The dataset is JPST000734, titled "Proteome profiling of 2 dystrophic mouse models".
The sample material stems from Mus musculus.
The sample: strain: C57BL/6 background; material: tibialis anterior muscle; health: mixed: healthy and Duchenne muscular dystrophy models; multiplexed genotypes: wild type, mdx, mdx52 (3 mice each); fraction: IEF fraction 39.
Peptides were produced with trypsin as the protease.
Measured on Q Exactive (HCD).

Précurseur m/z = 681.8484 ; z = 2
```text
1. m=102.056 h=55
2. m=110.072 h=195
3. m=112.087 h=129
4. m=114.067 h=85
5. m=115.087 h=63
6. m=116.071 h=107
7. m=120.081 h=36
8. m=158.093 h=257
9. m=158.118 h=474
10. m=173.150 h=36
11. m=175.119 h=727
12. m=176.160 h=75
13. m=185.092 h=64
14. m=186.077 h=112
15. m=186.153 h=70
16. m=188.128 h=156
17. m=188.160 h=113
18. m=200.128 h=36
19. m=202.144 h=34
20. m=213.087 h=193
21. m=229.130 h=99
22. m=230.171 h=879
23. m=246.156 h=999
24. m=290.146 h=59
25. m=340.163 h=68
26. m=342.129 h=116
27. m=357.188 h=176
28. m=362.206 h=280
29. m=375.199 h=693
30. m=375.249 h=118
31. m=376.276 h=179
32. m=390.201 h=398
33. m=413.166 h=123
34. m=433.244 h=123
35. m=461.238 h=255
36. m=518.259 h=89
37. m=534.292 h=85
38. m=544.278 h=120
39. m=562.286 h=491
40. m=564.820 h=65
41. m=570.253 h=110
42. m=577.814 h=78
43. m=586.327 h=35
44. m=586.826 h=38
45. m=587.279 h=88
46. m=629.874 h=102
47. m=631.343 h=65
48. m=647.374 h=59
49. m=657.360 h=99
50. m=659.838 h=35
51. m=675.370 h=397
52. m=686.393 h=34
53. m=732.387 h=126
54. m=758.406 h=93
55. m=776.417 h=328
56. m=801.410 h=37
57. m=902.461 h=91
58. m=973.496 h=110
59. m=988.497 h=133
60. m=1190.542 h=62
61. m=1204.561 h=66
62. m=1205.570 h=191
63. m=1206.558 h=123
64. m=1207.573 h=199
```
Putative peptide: [TMT6plex]-C[Carbamidomethyl]ATITPDEAR
Chance of being right: 0.99
Elemental formula: C53[13C]4H96N15[15N]O20S | Monoisotopic mass: 1361.6812 Da | Matched intensity: 70% | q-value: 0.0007 | Source protein: Isocitrate dehydrogenase [NADP], mitochondrial (Idh2, P54071) | Protein positions: 113-122 | Species: Mus musculus | Observed mass: 1361.682 Da
Peak labels: 102.056 imm. E; 112.087 imm. R-NH3; 158.093 y1-NH3; 175.119 y1; 185.092 int. PD-CO; 213.087 int. PD; 229.130 y2-NH3; 230.171 whole tag; 246.156 y2; 342.129 int. PDE; 357.188 y3-H2O; 362.206 a1; 375.199 y3; 390.201 b1; 413.166 int. PDEA; 433.244 a2; 461.238 b2; 534.292 a3; 544.278 b3-H2O; 562.286 b3; 570.253 y5-NH3; 587.279 y5; 647.374 a4; 657.360 b4-H2O; 675.370 b4; 758.406 b5-H2O; 776.417 b5; 801.410 y7; 902.461 y8; 973.496 y9; 988.497 b7